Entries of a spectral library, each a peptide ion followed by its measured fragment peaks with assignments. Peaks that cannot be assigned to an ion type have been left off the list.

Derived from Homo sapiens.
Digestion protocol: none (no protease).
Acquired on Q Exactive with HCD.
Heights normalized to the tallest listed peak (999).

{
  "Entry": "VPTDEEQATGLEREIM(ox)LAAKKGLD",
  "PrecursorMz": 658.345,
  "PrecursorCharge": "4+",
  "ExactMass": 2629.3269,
  "peakList": [[1045.0591, 45, "y19^2"], [981.0388, 72, "y18^2 isotope"], [980.5407, 49, "y18^2"], [962.5432, 47, "y9"], [916.5073, 205, "y17^2"], [880.9885, 307, "y16^2"], [870.3862, 83, "b8"], [848.9907, 56, "y16-CH4SO^2"], [844.4333, 164, "y23^3"], [834.9103, 42, "b15^2"], [830.4642, 349, "y15^2"], [815.5029, 87, "y8"], [812.0804, 136, "y22^3"], [801.9536, 57, "y14^2"], [799.3522, 105, "b7"], [798.4650, 68, "y15-CH4SO^2"], [745.4093, 94, "y13^2"], [702.4197, 137, "y7"], [700.2825, 81, "internal-PTDEEQ"], [697.0416, 40, "y19^3"], [671.2915, 77, "b6"], [654.3436, 70, "p-NH3^4 isotope"], [654.0912, 90, "p-NH3^4"], [653.8390, 57, "p-H2O^4"], [642.8444, 60, "p-CH4SO^4 2nd isotope"], [642.5945, 95, "p-CH4SO^4 isotope"], [642.3425, 57, "p-CH4SO^4"], [633.8264, 999, "y23^4 isotope"], [633.5759, 686, "y23^4"], [631.3815, 202, "y6"], [587.6608, 101, "y16^3"], [572.2233, 64, "internal-PTDEE"], [560.3451, 63, "y5"], [553.9776, 52, "y15^3"], [542.2498, 48, "b5"], [443.1805, 59, "internal-PTDE"], [432.2479, 95, "y4"], [314.1369, 52, "internal-PTD"], [245.0782, 38, "internal-DE"], [217.0832, 77, "internal-TD"], [199.1091, 89, "internal-PT"], [197.1297, 126, "b2"]]
}
ID confidence: confident

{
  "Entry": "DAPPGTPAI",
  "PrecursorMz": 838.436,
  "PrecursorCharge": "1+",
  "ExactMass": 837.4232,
  "peakList": [[820.4272, 34, "p-H2O"], [707.3405, 11, "b8"], [689.3284, 11, "b8-H2O"], [652.3710, 999, "y7"], [634.3607, 190, "y7-H2O"], [555.3171, 67, "y6"], [539.2491, 227, "b6"], [537.3067, 24, "y6-H2O"], [521.2772, 27, "internal-PPGTPA"], [521.2383, 36, "b6-H2O"], [511.2546, 68, "a6"], [424.2228, 12, "internal-PGTPA"], [401.2425, 25, "y4"], [383.2323, 11, "y4-H2O"], [381.1787, 11, "b4"], [353.1845, 229, "a4"], [300.1940, 215, "y3"], [284.1262, 37, "b3"], [252.1360, 19, "internal-PPG"], [169.0984, 72, "internal-AP"], [141.1033, 16, "internal-AP-CO"]]
}
ID confidence: confident

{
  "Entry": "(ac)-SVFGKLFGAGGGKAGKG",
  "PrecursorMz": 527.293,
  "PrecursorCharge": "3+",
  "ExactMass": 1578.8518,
  "peakList": [[1019.5710, 261, "y12"], [906.4858, 560, "y11"], [878.4839, 85, "b8"], [759.4163, 598, "y10"], [725.9208, 76, "y16^2"], [702.3940, 210, "y9"], [676.3830, 999, "y15^2"], [674.3924, 229, "b6"], [656.3807, 81, "b6-H2O"], [631.3569, 715, "y8"], [602.8478, 680, "y14^2"], [574.3359, 418, "y7"], [517.3142, 117, "y6"], [510.2899, 85, "y12^2"], [484.2806, 135, "y16^3"], [451.2577, 164, "y15^3"], [446.2794, 304, "internal-FGKL"], [380.2111, 113, "y10^2"], [376.1891, 86, "b3"], [351.7007, 150, "y9^2"], [333.1945, 178, "internal-FGK"], [332.1953, 119, "y4"], [316.1824, 326, "y8^2"], [299.2102, 74, "internal-GKL"], [287.6705, 108, "y7^2"], [261.1590, 130, "y3"], [229.1198, 253, "b2"], [211.1092, 626, "b2-H2O"], [201.1248, 182, "a2"], [187.1089, 116, "y2-NH3"], [186.1250, 374, "y2-H2O"]]
}
ID confidence: confident

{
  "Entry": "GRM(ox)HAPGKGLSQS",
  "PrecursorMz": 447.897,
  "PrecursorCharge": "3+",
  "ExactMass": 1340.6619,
  "peakList": [[773.4209, 527, "y8"], [756.3947, 309, "y8-NH3"], [755.4108, 89, "y8-H2O"], [676.3682, 99, "y7"], [659.3430, 73, "y7-NH3"], [569.2643, 437, "b5"], [541.2725, 91, "a5"], [540.3184, 173, "internal-PGKGLS"], [511.2746, 88, "b10^2"], [505.2675, 232, "b5-CH4SO"], [498.2271, 735, "b4"], [470.2349, 88, "a4"], [454.7328, 79, "b9^2"], [453.2847, 192, "internal-PGKGL"], [442.2231, 99, "p-NH3^3"], [434.2281, 189, "y4"], [387.2145, 131, "y8^2"], [378.7008, 210, "y8-NH3^2"], [285.1363, 671, "b5^2"], [283.1786, 155, "internal-PGK"], [249.6175, 999, "b4^2"], [217.0834, 123, "y2-NH3"], [216.0990, 175, "y2-H2O"], [214.1321, 68, "b2"]]
}
ID confidence: confident